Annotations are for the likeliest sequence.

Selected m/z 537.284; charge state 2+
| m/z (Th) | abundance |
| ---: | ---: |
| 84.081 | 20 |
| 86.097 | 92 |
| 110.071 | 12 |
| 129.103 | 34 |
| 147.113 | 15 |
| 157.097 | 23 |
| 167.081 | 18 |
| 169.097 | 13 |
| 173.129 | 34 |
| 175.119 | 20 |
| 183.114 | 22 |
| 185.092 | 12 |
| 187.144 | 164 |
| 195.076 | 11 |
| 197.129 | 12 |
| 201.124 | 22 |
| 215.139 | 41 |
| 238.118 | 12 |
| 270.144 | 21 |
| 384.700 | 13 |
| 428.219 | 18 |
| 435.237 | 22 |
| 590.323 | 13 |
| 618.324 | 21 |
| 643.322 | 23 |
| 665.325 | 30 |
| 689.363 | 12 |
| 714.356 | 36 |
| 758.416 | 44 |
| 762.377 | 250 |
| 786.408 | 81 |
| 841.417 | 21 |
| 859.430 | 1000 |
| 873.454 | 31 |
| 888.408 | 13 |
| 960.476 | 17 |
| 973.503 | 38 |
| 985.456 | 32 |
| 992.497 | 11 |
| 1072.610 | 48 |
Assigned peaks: 175.119 = y1 +R | 435.237 = y3 +PY | 665.325 = y5 +TE | 762.377 = y6 +P | 859.430 = y7 +P | 215.139 = b2 +TI | 841.417 = y7-H2O | 197.129 = b2-H2O | 187.144 = a2 | 86.097 = imm. L/I
First choice: TIPPTEPYR, very high, 99%
Molecular formula: C49H76N12O15
Explained intensity: 70%
Cleavages seen: 5 of 8
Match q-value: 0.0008
Order taken from the database: T1-I2, T5-E6, P7-Y8

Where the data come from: The sample was prepared from Arabidopsis thaliana. Experimental condition: strain: Col-0; material: root; treatment: biotin 150 µM, 1 h; extract: streptavidin pull-down of biotinylated proteins. Digestion of the proteins employed trypsin. The mass spectrometer was Q Exactive HF. Fragments with a clear isotope pattern were recalculated as singly charged ions.